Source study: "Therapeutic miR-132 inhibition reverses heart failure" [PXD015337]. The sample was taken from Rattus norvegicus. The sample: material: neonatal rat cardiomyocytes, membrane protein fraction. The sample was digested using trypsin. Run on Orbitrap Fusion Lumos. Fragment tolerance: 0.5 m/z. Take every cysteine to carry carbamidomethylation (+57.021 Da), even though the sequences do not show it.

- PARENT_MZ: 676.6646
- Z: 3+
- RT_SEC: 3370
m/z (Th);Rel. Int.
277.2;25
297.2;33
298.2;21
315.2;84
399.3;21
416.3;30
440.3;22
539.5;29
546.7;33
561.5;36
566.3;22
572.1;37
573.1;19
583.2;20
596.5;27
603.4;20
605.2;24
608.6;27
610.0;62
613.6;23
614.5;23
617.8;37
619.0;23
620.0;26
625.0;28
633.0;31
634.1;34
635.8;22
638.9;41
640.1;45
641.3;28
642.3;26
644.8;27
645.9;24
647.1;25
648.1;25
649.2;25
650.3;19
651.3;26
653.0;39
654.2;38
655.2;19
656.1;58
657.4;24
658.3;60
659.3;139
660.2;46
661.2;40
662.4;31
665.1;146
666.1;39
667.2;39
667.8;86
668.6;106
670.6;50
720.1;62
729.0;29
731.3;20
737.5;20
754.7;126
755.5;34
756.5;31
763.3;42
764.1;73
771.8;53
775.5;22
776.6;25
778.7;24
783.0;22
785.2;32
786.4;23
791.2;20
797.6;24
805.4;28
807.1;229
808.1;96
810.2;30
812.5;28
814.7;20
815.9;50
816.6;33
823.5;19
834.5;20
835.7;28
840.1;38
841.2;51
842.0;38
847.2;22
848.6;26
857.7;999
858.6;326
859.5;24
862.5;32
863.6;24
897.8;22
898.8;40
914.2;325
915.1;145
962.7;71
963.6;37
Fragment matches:
315.2 → b3
416.3 → b4
659.3 → b7-18
660.2 → b7-18 M+1
754.7 → y13-18(2+) or y13-17(2+)
807.1 → y14(2+)
857.7 → y15(2+)
914.2 → y16(2+)
Potential peptides:
* NSITSSSDIEDGLHHFLR - 99%
Elemental formula: C86H134N26O31 | Calculated mass: 2026.9708 Da | Intensity explained: 35% | Residues the ladder does not order: N1-S2, S5-R18